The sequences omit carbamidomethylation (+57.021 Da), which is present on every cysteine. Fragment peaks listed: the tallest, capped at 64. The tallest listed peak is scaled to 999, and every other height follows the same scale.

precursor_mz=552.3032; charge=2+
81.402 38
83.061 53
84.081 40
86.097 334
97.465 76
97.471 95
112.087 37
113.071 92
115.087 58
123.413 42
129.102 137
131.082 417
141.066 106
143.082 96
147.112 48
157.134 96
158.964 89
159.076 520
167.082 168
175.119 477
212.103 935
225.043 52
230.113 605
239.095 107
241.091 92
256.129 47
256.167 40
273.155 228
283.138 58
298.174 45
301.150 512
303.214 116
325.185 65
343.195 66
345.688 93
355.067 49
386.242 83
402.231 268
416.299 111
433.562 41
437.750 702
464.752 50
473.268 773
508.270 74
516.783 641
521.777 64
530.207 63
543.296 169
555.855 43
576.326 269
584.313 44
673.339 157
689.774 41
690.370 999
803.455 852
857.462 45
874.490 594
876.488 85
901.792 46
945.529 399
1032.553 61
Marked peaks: 175.119 y1, 303.214 y2, 416.299 y3, 576.326 y4, 690.370 y5, 345.688 y5^2, 803.455 y6, 402.231 y6^2, 874.490 y7, 437.750 y7^2, 945.529 y8, 473.268 y8^2, 1032.553 y9, 516.783 y9^2, 159.076 b2, 230.113 b3, 301.150 b4, 673.339 y5-NH3, 857.462 y7-NH3, 464.752 y8-NH3^2, 508.270 y9-NH3^2, 141.066 b2-H2O, 212.103 b3-H2O, 283.138 b4-H2O, 131.082 a2, 273.155 a4, 543.296 p-H2O^2, 115.087 AA-CO internal, 143.082 AA internal, 256.167 AAL internal, 343.195 SAAL internal, 84.081 imm K-NH3, 86.097 imm L/I, 112.087 imm R-NH3
Suggested sequence: ASAALNCLKR (99%)
Formula: C45H82N16O14S
Monoisotopic mass: 1102.5917 Da
Mass error: +0.1 ppm
Intensity explained: 85%
Observed mass: 1102.592 Da

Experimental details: Sample species: Homo sapiens. Acquisition was done on Q Exactive.